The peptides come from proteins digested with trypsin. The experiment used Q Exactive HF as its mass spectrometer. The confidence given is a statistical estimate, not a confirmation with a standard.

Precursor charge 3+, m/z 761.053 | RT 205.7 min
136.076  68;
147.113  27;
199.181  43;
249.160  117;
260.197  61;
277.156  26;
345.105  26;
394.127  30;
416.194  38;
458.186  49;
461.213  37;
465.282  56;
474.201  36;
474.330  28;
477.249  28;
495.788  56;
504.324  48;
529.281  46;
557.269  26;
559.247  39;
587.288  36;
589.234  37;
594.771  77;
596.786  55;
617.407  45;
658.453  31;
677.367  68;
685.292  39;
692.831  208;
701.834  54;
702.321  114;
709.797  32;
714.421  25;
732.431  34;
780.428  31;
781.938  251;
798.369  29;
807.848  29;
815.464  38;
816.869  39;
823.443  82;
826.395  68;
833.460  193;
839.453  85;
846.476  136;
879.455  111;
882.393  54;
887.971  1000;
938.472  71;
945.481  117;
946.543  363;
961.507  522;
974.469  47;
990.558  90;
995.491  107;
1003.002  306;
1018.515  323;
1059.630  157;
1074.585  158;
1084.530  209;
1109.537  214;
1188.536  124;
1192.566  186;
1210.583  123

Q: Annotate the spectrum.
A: [(147.113, "y1 +K"), (260.197, "y2 +L"), (474.330, "y4 +TL"), (658.453, "y6 +AL"), (781.938, "y14^2+"), (839.453, "y15^2+ +D"), (887.971, "y16^2+ +P"), (945.481, "y17^2+ +D"), (1003.002, "y18^2+ +D"), (1084.530, "y19^2+ +Y"), (277.156, "b2 +IY"), (879.455, "y16-NH3^2+"), (249.160, "a2"), (345.105, "internal DND"), (394.127, "internal YDD"), (136.076, "imm. Y")]

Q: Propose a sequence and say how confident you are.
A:
1. IYDDPDASDNDRFVALTLLK: 99%

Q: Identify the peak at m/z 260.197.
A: You are looking at y2 at m/z 260.197, which corresponds to the last 2 residues (LK), charge 1+.

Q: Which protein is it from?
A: Fumarate hydratase (TGVEG_267330, V5BD96, Toxoplasma gondii), residues 303 to 322 (shared; other genes: 1).